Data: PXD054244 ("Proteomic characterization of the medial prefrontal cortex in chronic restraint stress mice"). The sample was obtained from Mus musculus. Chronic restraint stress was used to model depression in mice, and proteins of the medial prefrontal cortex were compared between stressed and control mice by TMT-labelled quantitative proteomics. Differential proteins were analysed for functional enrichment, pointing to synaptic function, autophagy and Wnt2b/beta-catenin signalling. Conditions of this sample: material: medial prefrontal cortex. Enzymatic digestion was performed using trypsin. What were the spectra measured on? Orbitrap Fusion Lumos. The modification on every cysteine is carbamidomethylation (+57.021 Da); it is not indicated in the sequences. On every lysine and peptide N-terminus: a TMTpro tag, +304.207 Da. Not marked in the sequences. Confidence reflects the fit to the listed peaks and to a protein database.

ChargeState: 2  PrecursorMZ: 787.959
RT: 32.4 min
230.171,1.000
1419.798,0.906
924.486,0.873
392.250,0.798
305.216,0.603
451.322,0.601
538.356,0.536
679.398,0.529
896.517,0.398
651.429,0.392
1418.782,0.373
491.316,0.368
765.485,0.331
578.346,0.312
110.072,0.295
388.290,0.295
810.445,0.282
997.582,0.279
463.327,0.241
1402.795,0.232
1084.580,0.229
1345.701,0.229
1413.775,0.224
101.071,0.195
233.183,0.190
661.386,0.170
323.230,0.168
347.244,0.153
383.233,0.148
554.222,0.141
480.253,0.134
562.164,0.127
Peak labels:
mz,ion
451.322,y1 +K
538.356,y2 +S
651.429,y3 +L
765.485,y4 +N
896.517,y5 +M
997.582,y6 +T
392.250,b1 +S
491.316,b2 +V
578.346,b3 +S
679.398,b4 +T
810.445,b5 +M
924.486,b6 +N
661.386,b4-H2O
463.327,a2
305.216,cleaved tag
Proposed peptide: SVSTMNLSK 0.99
PTMs: only the fixed ones
Chemical formula: C55[13C]14H121N13[15N]4O21S
Share of listed intensity explained: 57%
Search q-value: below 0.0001
Protein match: Ensconsin (Map7, O88735)
Residues: 181-189
Species: Mus musculus
Stretches of unproven order: none